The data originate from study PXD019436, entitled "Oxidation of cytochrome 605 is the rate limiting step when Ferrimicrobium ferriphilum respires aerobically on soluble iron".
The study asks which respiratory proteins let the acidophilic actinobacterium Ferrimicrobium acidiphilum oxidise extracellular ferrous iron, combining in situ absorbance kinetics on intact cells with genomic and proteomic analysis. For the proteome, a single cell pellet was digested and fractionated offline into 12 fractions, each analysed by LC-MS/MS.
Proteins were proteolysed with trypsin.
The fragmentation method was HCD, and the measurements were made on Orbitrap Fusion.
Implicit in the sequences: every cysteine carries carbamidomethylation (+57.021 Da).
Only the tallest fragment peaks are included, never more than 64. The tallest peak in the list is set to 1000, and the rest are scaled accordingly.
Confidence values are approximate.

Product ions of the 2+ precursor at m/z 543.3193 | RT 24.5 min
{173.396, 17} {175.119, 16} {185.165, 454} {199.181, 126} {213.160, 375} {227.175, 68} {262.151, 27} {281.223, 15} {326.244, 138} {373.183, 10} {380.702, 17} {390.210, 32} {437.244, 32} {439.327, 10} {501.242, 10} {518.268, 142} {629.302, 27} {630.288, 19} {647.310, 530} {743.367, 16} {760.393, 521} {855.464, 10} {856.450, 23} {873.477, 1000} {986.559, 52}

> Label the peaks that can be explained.
175.119 y1 | 185.165 a2 | 199.181 int(IL-CO) | 213.160 b2 | 227.175 int(IL) | 262.151 y2 | 326.244 b3 | 373.183 y3-NH3 | 380.702 y6++ | 390.210 y3 | 437.244 y7++ | 439.327 b4 | 501.242 y4-NH3 | 518.268 y4 | 629.302 y5-H2O | 630.288 y5-NH3 | 647.310 y5 | 743.367 y6-NH3 | 760.393 y6 | 855.464 y7-H2O | 856.450 y7-NH3 | 873.477 y7 | 986.559 y8

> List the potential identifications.
VILIEQQSR
Conf.: 0.99

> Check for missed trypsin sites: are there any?
No missed sites.

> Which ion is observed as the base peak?
At m/z 873.477: y7, corresponding to the last 7 residues (LIEQQSR), charge 1+.

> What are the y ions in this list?
y1, y2, y3, y4, y5, y6, y7 and y8.

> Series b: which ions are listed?
b2, b3 and b4.